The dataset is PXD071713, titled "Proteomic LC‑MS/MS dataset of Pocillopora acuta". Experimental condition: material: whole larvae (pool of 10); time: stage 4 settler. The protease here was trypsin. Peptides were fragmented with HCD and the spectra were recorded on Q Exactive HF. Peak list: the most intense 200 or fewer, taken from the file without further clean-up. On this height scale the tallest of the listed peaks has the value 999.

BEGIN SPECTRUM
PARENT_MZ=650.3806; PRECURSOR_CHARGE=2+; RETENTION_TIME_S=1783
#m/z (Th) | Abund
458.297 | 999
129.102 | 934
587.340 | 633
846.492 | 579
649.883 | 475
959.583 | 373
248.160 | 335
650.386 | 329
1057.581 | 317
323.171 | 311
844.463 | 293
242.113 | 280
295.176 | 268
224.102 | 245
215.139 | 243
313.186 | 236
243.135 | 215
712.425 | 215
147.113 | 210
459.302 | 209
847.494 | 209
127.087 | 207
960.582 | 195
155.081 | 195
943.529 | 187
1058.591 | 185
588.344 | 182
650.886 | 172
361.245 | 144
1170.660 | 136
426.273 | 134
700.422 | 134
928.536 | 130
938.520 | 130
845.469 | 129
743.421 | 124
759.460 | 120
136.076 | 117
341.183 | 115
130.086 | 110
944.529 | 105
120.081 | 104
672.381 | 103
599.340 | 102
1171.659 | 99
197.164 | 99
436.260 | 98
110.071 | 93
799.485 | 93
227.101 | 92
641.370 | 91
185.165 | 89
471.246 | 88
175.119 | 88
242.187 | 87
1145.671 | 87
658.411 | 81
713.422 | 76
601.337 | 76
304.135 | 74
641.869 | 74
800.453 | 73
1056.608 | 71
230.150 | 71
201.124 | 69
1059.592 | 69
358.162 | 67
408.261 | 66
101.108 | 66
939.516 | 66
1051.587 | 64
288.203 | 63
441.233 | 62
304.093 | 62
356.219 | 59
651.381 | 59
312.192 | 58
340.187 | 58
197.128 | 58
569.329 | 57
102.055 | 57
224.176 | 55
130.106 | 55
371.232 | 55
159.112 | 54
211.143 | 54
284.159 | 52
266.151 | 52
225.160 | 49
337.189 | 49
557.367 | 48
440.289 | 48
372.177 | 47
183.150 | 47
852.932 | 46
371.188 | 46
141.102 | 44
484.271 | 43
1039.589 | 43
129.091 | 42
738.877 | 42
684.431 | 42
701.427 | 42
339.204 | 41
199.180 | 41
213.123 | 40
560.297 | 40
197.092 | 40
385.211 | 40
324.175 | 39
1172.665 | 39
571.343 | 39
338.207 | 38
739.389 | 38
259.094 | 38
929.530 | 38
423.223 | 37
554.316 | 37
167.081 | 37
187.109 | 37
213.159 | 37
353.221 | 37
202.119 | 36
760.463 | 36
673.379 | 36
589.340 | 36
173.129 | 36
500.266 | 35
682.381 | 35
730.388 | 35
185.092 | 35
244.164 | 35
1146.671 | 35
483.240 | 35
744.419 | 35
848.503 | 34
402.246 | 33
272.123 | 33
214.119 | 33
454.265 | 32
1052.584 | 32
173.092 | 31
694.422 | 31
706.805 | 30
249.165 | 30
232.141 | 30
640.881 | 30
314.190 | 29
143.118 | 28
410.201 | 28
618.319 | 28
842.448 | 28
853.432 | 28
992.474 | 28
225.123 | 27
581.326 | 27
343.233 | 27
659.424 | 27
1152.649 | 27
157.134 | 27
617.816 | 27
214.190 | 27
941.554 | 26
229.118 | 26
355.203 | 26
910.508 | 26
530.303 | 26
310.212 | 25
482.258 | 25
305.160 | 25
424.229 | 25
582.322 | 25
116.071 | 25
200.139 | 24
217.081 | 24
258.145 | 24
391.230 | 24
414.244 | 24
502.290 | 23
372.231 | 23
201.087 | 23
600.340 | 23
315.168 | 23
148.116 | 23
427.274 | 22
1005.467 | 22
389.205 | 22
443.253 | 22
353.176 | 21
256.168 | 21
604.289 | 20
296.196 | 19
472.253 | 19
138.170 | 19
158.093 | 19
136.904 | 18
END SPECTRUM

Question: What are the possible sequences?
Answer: GPSVISTTVPLTK [near certain]

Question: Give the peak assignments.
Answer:
101.108	immonium K
127.087	a2+
129.102	y1-H2O+
130.086	y1-NH3+
130.106	y1-H2O+ iso1
147.113	y1+
148.116	y1+ iso1
155.081	b2+
214.119	a3+
224.102	b3-H2O+
230.150	y2-H2O+
242.113	b3+
248.160	y2+
249.165	y2+ iso1
266.151	internal PSV-H2O
284.159	internal PSV
310.212	internal VPL
312.192	internal PLT
313.186	a4+
314.190	a4+ iso1
323.171	b4-H2O+
324.175	b4-H2O+ iso1
341.183	b4+
343.233	y3-H2O+
361.245	y3+
371.232	y7-H2O++
389.205	internal STTV
426.273	a5+
427.274	a5+ iso1
436.260	b5-H2O+
440.289	y4-H2O+
454.265	b5+
458.297	y4+
459.302	y4+ iso1
557.367	y5+
641.370	p-H2O++
641.869	p-H2O++ iso1
658.411	y6+
759.460	y7+
760.463	y7+ iso1
846.492	y8+
847.494	y8+ iso1
848.503	y8+ iso2
959.583	y9+
960.582	y9+ iso1
1145.671	y11+
1146.671	y11+ iso1
Another precursor seems to contribute: KLEEVIPELTK/2 at m/z 649.88, with b2+ 242.187, y5+ 587.340, b5+ 599.340, y6+ 700.422, b6+ 712.425, y8+ 928.536, b8+ 938.520, y9+ 1057.581, b10+ 1152.649, y10+ 1170.660